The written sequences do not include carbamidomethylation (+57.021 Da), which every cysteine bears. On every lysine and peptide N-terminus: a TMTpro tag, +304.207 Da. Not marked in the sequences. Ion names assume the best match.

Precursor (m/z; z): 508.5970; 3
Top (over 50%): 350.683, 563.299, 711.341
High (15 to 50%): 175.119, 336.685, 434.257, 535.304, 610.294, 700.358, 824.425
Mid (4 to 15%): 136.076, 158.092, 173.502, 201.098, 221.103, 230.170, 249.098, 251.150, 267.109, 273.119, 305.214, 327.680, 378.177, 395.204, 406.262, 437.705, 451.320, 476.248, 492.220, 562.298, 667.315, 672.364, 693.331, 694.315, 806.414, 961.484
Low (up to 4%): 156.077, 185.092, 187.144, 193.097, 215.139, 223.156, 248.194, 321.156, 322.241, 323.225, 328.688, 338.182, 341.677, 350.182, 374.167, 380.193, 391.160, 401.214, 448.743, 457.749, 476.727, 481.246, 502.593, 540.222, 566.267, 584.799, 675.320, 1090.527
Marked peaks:
136.076 → Imm-Y
158.092 → y1-NH3
175.119 → y1
187.144 → internal LT-CO
215.139 → internal LT
223.156 → internal HL-CO
249.098 → internal EH-H2O
251.150 → internal HL
267.109 → internal EH
273.119 → internal TNG
305.214 → cleaved tag
321.156 → y2-NH3
338.182 → y2
341.677 → b3-H2O++
350.683 → b3++
374.167 → internal TTNG
378.177 → y3-NH3
380.193 → internal EHL
395.204 → y3
406.262 → a1
434.257 → b1
448.743 → b5-H2O++
457.749 → b5++
481.246 → y8++
492.220 → y4-NH3
502.593 → precursor-H2O+++
535.304 → a2
563.299 → b2
584.799 → b8-H2O++
610.294 → y5
672.364 → a3
693.331 → y6-H2O
694.315 → y6-NH3
700.358 → b3
711.341 → y6
806.414 → y7-H2O
824.425 → y7
961.484 → y8
1090.527 → y9
Best match: EEHLTTNGYR, 0.99
Formula: C59[13C]7H103N17[15N]2O22 | Monoisotopic mass: 1522.7701 Da | Matched intensity: 79% | Backbone bonds with an ion: 8 of 9 | Protein: Sortilin (Sort1, O54861) | Precursor neutral mass: 1522.769 Da | Residues the ladder does not order: T6-N7

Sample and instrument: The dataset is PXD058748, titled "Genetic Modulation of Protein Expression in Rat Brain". The sample material stems from Rattus norvegicus. Recorded for this sample: material: whole brain. Proteolysis: trypsin. Run on Orbitrap Fusion, fragmented with HCD.